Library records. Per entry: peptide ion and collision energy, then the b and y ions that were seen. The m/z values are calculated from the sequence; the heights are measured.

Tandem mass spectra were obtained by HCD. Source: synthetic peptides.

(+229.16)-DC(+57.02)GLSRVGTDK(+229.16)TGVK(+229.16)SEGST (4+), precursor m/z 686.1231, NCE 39
120.0655,95 = y1
207.0975,53 = y2
345.1971,579 = b1
459.7369,347 = b6++
505.2278,95 = b2
509.2711,21 = b7++
537.7818,21 = b8++
549.9678,53 = b11+++
562.2493,389 = b3
583.6504,32 = b12+++
602.6575,63 = b13+++
635.6803,53 = b14+++
645.8191,999 = b10++
689.7197,21 = y16+++
726.4271,358 = y10++
754.7663,11 = b15+++
762.3654,84 = b5
783.9406,42 = y11++
799.7651,189 = y19+++
824.4481,21 = b11++
826.7911,21 = b17+++
834.4644,42 = y12++
837.4515,95 = y6
845.7983,21 = b18+++
862.9752,105 = y13++
903.4827,32 = b13++
912.5094,126 = y14++
936.5200,21 = y7
993.5414,74 = y8
1074.5564,11 = b8
1094.5891,42 = y9
1290.6310,42 = b10

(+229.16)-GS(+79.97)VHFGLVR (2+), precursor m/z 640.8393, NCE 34
175.1190,999 = y1
274.1874,100 = y2
287.1917,240 = b1
345.6623,130 = b4++
387.2714,50 = y3
444.2929,270 = y4
447.7072,260 = b6++
454.1900,170 = b2
504.2493,170 = b7++
553.7835,60 = b8++
591.3613,350 = y5
690.3174,80 = b4
728.4202,260 = y6
827.4886,310 = y7
1106.5597,50 = b8

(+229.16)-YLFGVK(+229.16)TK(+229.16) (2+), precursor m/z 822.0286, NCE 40
376.2757,480 = y1
393.2336,999 = b1
467.3285,30 = y4++
477.3234,330 = y2
495.8392,90 = y5++
506.3176,609 = b2
569.3734,90 = y6++
583.8705,50 = b6++
625.9155,130 = y7++
653.3860,330 = b3
710.4075,380 = b4
809.4759,250 = b5
834.5813,390 = y3
933.6497,110 = y4
990.6712,420 = y5
1137.7396,370 = y6
1166.7338,130 = b6
1250.8236,270 = y7
1267.7815,50 = b7

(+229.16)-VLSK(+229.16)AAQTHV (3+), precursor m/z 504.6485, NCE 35
118.0863,10 = y1
255.1452,290 = y2
329.2386,60 = b1
356.1928,70 = y3
442.3227,30 = b2
443.8099,170 = b4++
479.3285,260 = b5++
514.8470,480 = b6++
529.3547,10 = b3
578.8763,999 = b7++
592.3535,30 = y9++
629.4002,889 = b8++
697.9296,10 = b9++

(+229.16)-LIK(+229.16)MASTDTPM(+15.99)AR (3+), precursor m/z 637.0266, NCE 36
175.1190,170 = y1
246.1561,70 = y2
343.2543,170 = b1
407.3018,150 = b3++
456.3383,90 = b2
472.8220,160 = b4++
490.2442,20 = y4
508.3405,170 = b5++
551.8566,100 = b6++
591.2919,170 = y5
602.3804,80 = b7++
659.8939,999 = b8++
706.3188,10 = y6
710.4177,260 = b9++
727.3707,30 = y11++
783.9127,30 = y12++
807.3665,10 = y7
867.9803,10 = b12++
894.3986,20 = y8

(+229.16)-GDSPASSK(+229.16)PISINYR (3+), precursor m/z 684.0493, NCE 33
175.1190,390 = y1
287.1917,50 = b1
338.1823,30 = y2
402.2186,689 = b2
452.2252,60 = y3
489.2506,200 = b3
565.3093,70 = y4
594.8349,999 = b8++
610.3716,110 = y8++
652.3413,170 = y5
653.8876,180 = y9++
657.3405,120 = b5
697.4037,150 = y10++
699.9033,230 = b10++
732.9222,30 = y11++
743.4193,340 = b11++
765.4254,30 = y6
781.4486,250 = y12++
799.9614,180 = b12++
824.9647,679 = y13++
831.4046,30 = b7
856.9828,340 = b13++
862.4781,619 = y7
882.4781,20 = y14++
938.5145,310 = b14++

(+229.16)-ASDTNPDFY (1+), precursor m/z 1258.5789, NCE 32
301.2073,180 = b1
329.1496,40 = y2
388.2393,110 = b2
503.2663,809 = b3
541.2293,90 = y4
604.3140,350 = b4
718.3569,999 = b5
815.4097,130 = b6
930.4366,759 = b7
1077.5050,160 = b8

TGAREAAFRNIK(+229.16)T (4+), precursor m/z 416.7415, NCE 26
120.0655,20 = y1
159.0764,20 = b2
477.3234,20 = y2
478.9508,10 = y10+++
502.6299,210 = y11+++
504.3136,50 = y6++
515.6335,120 = b12+++
521.6370,999 = y12+++
537.7756,20 = b10++
539.8322,50 = y7++
575.3507,20 = y8++

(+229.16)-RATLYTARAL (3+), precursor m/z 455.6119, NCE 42
132.1019,320 = y1
193.6393,549 = b1++
203.1390,160 = y2
229.1579,70 = b2++
279.6817,240 = b3++
336.2237,210 = b4++
359.2401,100 = y3
386.2713,70 = b1
417.7554,480 = b5++
430.2773,480 = y4
457.3084,20 = b2
468.2792,549 = b6++
503.7978,260 = b7++
531.3250,999 = y5
558.3561,80 = b3
581.8483,10 = b8++
671.4402,100 = b4
694.3882,679 = y6
807.4723,130 = y7
834.5035,70 = b5
908.5200,70 = y8
935.5512,50 = b6
979.5571,70 = y9
1006.5883,20 = b7

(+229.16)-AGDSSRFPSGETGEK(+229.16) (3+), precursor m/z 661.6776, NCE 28
376.2757,125 = y1
402.2141,250 = b6++
473.2557,624 = b3
475.7483,250 = b7++
517.2718,250 = y8++
663.3875,250 = y4
755.8886,999 = y12++
804.3786,125 = b14++

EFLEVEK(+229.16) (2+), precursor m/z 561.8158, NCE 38
277.1183,480 = b2
376.2757,789 = y1
390.2024,100 = b3
505.3183,999 = y2
604.3867,739 = y3
733.4293,470 = y4
846.5134,160 = y5

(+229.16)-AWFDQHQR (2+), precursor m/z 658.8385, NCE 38
175.1190,529 = y1
301.2073,490 = b1
303.1775,120 = y2
440.2365,120 = y3
487.2866,200 = b2
507.7534,70 = b6++
568.2950,999 = y4
571.7827,40 = b7++
634.3550,130 = b3
683.3220,100 = y5
749.3820,809 = b4
830.3904,160 = y6
877.4406,350 = b5
1014.4995,70 = b6
1016.4697,150 = y7
1142.5581,80 = b7

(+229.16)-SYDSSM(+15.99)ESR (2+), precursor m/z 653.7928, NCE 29
175.1190,130 = y1
262.1510,825 = y2
317.2022,130 = b1
595.2925,999 = b3
682.3245,43 = b4
712.2930,608 = y6
769.3566,87 = b5
916.3920,87 = b6
990.3833,43 = y8
1045.4346,391 = b7
1132.4666,87 = b8

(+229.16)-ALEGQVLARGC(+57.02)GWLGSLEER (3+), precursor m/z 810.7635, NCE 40
175.1190,999 = y1
301.2073,420 = b1
304.1616,719 = y2
414.2914,220 = b2
433.2041,40 = y3
543.3340,300 = b3
546.2882,50 = y4
584.3560,70 = b9++
600.3555,170 = b4
612.8668,30 = b10++
633.3203,50 = y5
690.3417,210 = y6
692.8821,20 = b11++
710.3435,10 = y12++
721.3928,160 = b12++
728.4140,639 = b5
745.8621,30 = y13++
803.4258,190 = y7
814.4324,230 = b13++
827.4824,340 = b6
851.9383,20 = y15++
870.9745,80 = b14++
899.4852,160 = b15++
940.5665,150 = b7
943.0012,150 = b16++
944.4783,230 = y17++
989.5051,80 = y8
999.5433,60 = b17++
1008.9996,60 = y18++
1011.6036,80 = b8
1046.5265,140 = y9
1064.0646,70 = b18++
1065.5416,100 = y19++
1128.5858,140 = b19++
1206.5571,70 = y10
1263.5786,260 = y11
1441.7783,30 = b12